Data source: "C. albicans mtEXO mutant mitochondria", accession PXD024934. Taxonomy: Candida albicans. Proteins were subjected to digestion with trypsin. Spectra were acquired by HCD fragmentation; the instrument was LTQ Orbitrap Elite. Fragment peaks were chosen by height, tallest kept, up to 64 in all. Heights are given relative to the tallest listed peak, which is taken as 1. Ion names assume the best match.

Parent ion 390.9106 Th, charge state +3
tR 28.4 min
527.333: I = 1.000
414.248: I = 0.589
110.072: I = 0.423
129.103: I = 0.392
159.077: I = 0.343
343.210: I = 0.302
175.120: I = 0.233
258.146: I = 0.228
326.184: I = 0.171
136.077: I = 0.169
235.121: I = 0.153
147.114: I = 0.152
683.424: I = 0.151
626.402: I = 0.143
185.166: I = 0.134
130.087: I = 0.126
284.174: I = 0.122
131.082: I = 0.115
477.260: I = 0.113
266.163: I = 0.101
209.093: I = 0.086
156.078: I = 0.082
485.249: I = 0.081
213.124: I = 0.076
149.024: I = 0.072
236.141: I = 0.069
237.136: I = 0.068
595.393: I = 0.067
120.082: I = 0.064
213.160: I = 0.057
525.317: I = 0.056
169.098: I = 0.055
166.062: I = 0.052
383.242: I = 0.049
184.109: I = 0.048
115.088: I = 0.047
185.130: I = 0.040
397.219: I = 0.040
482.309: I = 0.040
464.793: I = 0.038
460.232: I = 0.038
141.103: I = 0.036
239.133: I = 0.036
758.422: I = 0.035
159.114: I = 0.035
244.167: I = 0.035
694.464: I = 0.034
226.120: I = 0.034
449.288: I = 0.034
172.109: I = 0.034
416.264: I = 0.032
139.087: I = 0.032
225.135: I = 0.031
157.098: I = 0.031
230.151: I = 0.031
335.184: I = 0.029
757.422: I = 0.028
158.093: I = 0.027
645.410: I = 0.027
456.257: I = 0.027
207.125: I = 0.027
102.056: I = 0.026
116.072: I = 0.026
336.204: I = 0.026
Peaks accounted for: {"147.114": "y1", "284.174": "y2", "383.242": "y3", "482.309": "y4", "595.393": "y5", "694.464": "y6", "416.264": "y7++", "464.793": "y8++", "477.260": "b4", "239.133": "b4++", "129.103": "y1-H2O", "130.087": "y1-NH3", "266.163": "y2-H2O", "225.135": "b2-H2O", "226.120": "b2-NH3", "460.232": "b4-NH3", "336.204": "b6-H2O++", "110.072": "imm. H"}
Plausible peptides:
1) NKPHVLVVHK 99%
Modifications: none | Molecular formula: C54H91N17O12 | Precursor mass error: +5.7 ppm | Backbone bonds with an ion: 8 of 9 | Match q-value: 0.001 | Species: Candida albicans | Neutral mass: 1169.710 Da | Peptide ends: one end was not made by the enzyme | Order not fixed by the main ion series: N1-K2